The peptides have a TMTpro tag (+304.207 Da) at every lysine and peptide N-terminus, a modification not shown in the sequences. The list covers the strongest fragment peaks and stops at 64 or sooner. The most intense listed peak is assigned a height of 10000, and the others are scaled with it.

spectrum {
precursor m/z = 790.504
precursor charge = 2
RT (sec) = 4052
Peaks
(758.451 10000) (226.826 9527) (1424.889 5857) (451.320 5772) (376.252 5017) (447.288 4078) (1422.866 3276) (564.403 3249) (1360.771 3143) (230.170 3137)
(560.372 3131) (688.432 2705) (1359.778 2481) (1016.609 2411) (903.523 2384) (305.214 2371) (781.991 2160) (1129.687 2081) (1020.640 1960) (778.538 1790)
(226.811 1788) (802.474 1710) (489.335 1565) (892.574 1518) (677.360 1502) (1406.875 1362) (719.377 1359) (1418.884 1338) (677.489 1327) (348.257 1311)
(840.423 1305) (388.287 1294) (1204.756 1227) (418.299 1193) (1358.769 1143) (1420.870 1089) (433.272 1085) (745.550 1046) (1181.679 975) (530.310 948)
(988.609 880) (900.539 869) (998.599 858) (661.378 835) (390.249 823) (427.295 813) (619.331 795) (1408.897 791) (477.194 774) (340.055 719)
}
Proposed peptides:
  AALQNTILK (confidence 0.99)
Modifications: only the fixed ones
Calculated monoisotopic mass: 1578.9954 Da
Matched intensity: 43%
Backbone bonds with an ion: 8 of 8
Order not fixed by the main ion series: none
Ions assigned:
451.320 → y1
564.403 → y2
677.489 → y3
778.538 → y4
892.574 → y5
1020.640 → y6
1204.756 → y8
376.252 → b1
447.288 → b2
560.372 → b3
688.432 → b4
802.474 → b5
903.523 → b6
1016.609 → b7
1129.687 → b8
998.599 → b7-H2O
348.257 → a1
988.609 → a7
781.991 → precursor-NH3(2+)
305.214 → tag ion

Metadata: Proteins were digested with trypsin. Instrument used: Orbitrap Fusion Lumos.